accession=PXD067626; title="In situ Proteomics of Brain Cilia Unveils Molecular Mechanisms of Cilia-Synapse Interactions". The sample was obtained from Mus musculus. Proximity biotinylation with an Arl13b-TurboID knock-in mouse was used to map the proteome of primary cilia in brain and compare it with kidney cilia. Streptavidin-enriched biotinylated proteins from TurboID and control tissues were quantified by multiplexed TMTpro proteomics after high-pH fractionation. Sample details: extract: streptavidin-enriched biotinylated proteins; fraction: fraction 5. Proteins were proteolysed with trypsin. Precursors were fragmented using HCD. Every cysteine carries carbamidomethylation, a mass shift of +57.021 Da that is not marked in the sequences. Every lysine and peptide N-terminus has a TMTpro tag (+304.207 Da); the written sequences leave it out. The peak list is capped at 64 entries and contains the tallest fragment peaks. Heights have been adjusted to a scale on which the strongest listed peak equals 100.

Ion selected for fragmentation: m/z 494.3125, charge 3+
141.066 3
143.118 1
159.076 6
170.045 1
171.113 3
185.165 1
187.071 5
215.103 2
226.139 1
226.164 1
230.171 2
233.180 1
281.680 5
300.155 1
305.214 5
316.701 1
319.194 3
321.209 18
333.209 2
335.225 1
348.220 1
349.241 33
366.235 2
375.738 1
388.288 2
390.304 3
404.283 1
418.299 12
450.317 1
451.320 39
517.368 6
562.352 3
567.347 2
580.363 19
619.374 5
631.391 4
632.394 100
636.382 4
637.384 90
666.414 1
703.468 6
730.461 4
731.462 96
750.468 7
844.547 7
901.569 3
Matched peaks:
ion	m/z
b3	632.394
b4	731.462
y3	637.384
y1	451.320
y2	580.363
b1	418.299
y4	750.468
b5	844.547
a4	703.468
internal GE-CO	159.076
b2	517.368
y2-H2O++	281.680
internal GE	187.071
y3-H2O	619.374
whole tag	305.214
b6	901.569
y3++	319.194
a1	390.304
internal IG	171.113
y2-H2O	562.352
internal VD	215.103
y4++	375.738
y1++	226.164
internal IGE	300.155
internal IG-CO	143.118
Candidates, best first:
1. IVDVIGEK 0.99
PTMs: only the fixed ones
Monoisotopic mass: 1479.9158 Da
Bond coverage: 7 of 7
Organism: Mus musculus
Measured neutral mass: 1479.916 Da
Order not shown by the fragments: none